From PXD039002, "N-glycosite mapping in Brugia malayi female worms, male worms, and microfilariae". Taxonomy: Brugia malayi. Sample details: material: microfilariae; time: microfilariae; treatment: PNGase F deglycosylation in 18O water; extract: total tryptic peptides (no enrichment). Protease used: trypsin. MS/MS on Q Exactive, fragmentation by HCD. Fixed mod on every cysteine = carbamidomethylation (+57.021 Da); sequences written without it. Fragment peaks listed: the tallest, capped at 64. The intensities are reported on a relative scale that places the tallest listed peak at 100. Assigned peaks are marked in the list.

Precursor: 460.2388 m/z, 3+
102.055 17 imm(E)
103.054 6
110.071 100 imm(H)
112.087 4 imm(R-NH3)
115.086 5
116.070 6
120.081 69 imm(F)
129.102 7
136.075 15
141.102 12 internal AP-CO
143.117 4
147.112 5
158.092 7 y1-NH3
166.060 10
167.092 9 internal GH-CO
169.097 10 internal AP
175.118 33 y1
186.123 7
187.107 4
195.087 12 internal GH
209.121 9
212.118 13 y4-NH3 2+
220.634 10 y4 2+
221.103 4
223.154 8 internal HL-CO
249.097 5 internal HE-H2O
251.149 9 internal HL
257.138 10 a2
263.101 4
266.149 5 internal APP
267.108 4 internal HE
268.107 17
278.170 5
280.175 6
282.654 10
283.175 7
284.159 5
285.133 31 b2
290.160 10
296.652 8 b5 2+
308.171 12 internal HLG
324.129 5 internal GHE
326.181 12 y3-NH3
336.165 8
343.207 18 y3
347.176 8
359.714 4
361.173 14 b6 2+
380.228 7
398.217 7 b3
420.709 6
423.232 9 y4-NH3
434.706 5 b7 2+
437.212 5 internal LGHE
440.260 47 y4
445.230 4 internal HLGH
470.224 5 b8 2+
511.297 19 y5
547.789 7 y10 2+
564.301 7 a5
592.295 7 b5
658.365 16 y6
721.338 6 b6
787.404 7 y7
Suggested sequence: FHLGHEFAPPAR (very strong)
Modifications: none | Monoisotopic mass: 1377.6942 Da | Precursor mass error: +0.3 ppm | Explained intensity: 77% | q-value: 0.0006 | Protein match: Bm8151 (Bm8151, A0A0K0JUX5) | Position in protein: 21-32 | Neutral mass: 1377.695 Da